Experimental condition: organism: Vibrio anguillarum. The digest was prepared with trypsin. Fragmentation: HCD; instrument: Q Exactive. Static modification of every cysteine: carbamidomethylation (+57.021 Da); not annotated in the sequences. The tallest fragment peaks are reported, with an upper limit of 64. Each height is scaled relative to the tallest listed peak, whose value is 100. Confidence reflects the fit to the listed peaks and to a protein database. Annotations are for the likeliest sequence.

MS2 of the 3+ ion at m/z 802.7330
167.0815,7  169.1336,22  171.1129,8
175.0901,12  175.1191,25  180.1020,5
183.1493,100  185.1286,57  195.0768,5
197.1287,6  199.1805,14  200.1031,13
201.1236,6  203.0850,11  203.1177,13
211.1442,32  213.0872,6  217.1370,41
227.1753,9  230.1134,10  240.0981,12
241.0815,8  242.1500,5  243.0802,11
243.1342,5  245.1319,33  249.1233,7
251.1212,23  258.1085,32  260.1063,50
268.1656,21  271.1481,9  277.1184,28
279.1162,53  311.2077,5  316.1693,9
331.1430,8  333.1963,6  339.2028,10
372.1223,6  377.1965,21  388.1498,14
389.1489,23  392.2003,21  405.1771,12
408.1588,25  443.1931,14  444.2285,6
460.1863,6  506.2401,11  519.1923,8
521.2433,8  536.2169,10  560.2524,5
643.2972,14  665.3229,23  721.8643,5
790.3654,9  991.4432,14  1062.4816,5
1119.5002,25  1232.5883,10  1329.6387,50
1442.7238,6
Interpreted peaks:
  185.1286 b2
  1329.6387 y12
  1119.5002 y10
  175.1191 y1
  408.1588 internal EFM
  665.3229 y12 2+
  389.1489 internal MQE
  268.1656 internal PIG
  392.2003 internal FMI
  377.1965 y3
  643.2972 y5
  991.4432 y8
  405.1771 internal QEF
  506.2401 y4
  339.2028 internal PIGA
  1232.5883 y11
  536.2169 internal MQEF
  316.1693 b3
  790.3654 y6
  521.2433 internal EFMI
  331.1430 internal AMQ
  444.2285 b4
  1442.7238 y13
  460.1863 internal AMQE
  560.2524 y10 2+
  1062.4816 y9
  721.8643 y13 2+
  242.1500 internal IGA
Hits:
1. LAMQEFMILPIGASNFHEAMR | 99%
Elemental formula: C107H168N28O29S3
Calculated monoisotopic mass: 2405.1694 Da
Mass error: +3.2 ppm
Share of listed intensity explained: 41%
Bond coverage: 14 of 20
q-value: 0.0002
Observed mass: 2405.177 Da
Stretches of unproven order: L1-A2, E5-I8, S14-N15, A19-M20